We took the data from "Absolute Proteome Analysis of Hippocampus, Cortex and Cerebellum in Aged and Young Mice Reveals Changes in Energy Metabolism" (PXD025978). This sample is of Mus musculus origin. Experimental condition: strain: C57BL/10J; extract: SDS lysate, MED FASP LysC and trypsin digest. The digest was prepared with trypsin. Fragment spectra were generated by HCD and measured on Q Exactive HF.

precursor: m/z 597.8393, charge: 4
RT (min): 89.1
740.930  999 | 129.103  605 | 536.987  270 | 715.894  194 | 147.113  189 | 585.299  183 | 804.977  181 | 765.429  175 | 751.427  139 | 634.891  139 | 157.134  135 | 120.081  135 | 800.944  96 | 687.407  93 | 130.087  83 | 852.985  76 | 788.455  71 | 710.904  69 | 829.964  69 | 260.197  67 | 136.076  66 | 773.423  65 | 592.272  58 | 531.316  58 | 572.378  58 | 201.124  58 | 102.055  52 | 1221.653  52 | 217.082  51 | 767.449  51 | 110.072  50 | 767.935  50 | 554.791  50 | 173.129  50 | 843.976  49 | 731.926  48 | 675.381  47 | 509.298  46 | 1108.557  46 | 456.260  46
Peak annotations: y1+ at 147.11, y2+ at 260.20, y5+ at 572.38, y6+ at 687.41, y7+ at 788.46, y14++ at 767.94, y16++ at 852.99, b4+ at 456.26, b5+ at 585.30, b13++ at 715.89, b14++ at 765.43, b15++ at 800.94, y1-H2O+ at 129.10, y1-NH3+ at 130.09, y16-H2O++ at 843.98, imm(E) at 102.06, imm(Y) at 136.08
Shortlist:
1) RGIEEVGIYRISGVATDIQALK	0.99
Modifications: none
Formula: C105H178N30O33
Precursor mass error: +4.5 ppm
Explained intensity: 43%
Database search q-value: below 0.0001
Neutral mass: 2387.328 Da